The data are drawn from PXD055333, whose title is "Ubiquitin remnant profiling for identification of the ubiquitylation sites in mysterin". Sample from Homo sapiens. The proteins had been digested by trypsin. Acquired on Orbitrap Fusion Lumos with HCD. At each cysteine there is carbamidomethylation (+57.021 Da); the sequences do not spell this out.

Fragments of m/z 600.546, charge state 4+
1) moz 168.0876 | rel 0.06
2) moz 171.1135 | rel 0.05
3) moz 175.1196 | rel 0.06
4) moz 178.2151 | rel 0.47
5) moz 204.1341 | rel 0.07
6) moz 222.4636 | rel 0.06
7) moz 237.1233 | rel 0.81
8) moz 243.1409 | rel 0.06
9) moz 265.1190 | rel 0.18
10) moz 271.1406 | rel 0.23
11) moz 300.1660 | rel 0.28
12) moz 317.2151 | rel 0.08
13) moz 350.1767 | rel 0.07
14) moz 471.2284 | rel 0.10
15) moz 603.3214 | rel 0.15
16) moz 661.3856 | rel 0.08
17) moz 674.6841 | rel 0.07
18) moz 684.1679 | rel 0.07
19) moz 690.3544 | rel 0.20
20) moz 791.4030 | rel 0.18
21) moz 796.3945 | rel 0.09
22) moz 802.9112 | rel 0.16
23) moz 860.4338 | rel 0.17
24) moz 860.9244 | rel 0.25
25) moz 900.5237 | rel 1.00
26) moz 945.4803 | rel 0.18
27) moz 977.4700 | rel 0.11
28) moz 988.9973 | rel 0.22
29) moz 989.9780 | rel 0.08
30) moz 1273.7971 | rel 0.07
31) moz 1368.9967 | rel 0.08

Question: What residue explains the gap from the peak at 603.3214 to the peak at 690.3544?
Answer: Observed 87.0330, residue mass 87.0320, matched to serine (S).

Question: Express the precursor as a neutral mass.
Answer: The neutral mass is 2398.155 Da, from (m/z − 1.00728) × 4.

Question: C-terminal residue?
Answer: Arginine, R.

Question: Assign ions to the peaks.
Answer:
- a2, 237.12
- y17(2+), 989.00
- y5, 690.35
- y16(2+), 945.48
- y6, 791.40
- b2, 265.12
- y14(2+), 860.43
- y13(2+), 802.91
- y4, 603.32
- y8, 977.47
- y1, 175.12
- internal-GL, 171.11

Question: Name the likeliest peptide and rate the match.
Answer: TYGTSGLDNRPLFGETSAK(+114.04)DR
P(correct): 99%

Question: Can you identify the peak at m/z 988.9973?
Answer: The ion observed at m/z 988.9973 is y17(2+). It represents the last 17 residues (SGLDNRPLFGETSAKDR), charge 2+.

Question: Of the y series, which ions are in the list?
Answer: y1, y4, y5, y6, y8, y13, y14, y16 and y17.

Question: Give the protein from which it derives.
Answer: Transmembrane protein 243 (TMEM243, Q9BU79), residues 8 to 28.

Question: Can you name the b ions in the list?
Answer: b2.